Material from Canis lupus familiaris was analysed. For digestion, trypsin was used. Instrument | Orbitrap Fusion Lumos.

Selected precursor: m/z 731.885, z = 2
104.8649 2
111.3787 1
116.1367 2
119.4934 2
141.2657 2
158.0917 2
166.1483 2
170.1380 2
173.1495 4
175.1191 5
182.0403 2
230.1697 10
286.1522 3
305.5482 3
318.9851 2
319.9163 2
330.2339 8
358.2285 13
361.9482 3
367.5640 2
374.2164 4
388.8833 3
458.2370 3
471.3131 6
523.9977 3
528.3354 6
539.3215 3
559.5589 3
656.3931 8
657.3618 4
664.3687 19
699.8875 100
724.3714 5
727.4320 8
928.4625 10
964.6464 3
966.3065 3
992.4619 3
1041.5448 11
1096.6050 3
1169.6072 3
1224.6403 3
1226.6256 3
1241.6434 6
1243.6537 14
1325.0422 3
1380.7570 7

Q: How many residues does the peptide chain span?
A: Residue count: 11.

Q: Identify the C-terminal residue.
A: R, arginine.

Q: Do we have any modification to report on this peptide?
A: Yes. The peptide carries the following: a TMT 6/10/11-plex tag on the N-terminus and oxidation on M6.

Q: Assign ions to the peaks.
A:
| m/z | ion |
|---|---|
| 699.89 | p-CH4SO++ |
| 358.23 | b1+ |
| 1041.54 | y10-CH4SO+ |
| 928.46 | y9-CH4SO+ |
| 230.17 | whole tag |
| 656.39 | b4+ |
| 330.23 | a1+ |
| 727.43 | b5+ |
| 471.31 | b2+ |
| 528.34 | b3+ |
| 175.12 | y1+ |
| 374.22 | y3+ |
| 992.46 | y9+ |
| 286.15 | y2-NH3+ |
| 458.24 | y4-NH3+ |
| 158.09 | y1-NH3+ |

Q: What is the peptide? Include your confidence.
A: [TMT6plex]-QLGQAM[Oxidation]NTAQR [confident]

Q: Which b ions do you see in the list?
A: b1, b2, b3, b4 and b5.

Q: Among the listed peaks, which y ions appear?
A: y1, y3 and y9.